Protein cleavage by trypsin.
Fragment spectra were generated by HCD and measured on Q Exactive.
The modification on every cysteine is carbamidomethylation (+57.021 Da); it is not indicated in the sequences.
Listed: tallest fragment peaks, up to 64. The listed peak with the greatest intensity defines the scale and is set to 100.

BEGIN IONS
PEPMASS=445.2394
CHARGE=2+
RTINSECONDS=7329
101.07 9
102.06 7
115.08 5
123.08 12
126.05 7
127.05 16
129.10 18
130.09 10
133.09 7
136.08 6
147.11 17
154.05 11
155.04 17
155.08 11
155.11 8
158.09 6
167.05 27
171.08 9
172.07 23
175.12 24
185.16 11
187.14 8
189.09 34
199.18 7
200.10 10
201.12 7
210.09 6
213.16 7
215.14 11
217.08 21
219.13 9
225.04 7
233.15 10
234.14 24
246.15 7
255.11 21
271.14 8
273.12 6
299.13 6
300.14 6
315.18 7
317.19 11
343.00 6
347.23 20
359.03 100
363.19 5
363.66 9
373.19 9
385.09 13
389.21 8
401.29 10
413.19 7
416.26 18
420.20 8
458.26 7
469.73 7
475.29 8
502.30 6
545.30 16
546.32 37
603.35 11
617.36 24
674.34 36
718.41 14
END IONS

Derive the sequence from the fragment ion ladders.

A precursor at m/z 445.2394 with charge 2+ means a neutral mass of 888.464 Da.

Series: y; read from: C-terminus; start: water plus a proton (19.018):
y1 147.11: +128.09 = K
y2 234.14: +87.03 = S
y3 347.23: +113.09 = L/I
y4 475.29: +128.06 = Q
y5 546.32: +71.03 = A
y6 617.36: +71.04 = A
y7 718.41: +101.05 = T
Delta (MH+ - last y): 171.06 = possibly G + N (order not shown)

We read the b series from the N-terminus, starting from a proton (1.007):
b2 172.07: +171.06 = possibly G + N (order not shown)
b3 273.12: +101.05 = T

Partial sequence: <171.06>TAAQLSK. L stands for leucine or isoleucine, which have the same mass.

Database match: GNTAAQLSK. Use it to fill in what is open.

GN weighs 171.064, for the gap of 171.06.
The peptide's calculated mass is 888.466 Da.

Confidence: almost certain, 99%
Fragment matches: 101.07 is imm(Q); 129.10 is y1-H2O; 130.09 is y1-NH3; 147.11 is y1; 155.04 is b2-NH3; 172.07 is b2; 234.14 is y2; 255.11 is b3-H2O; 271.14 is internal AAQ; 273.12 is b3; 347.23 is y3; 458.26 is y4-NH3; 475.29 is y4; 546.32 is y5; 617.36 is y6; 718.41 is y7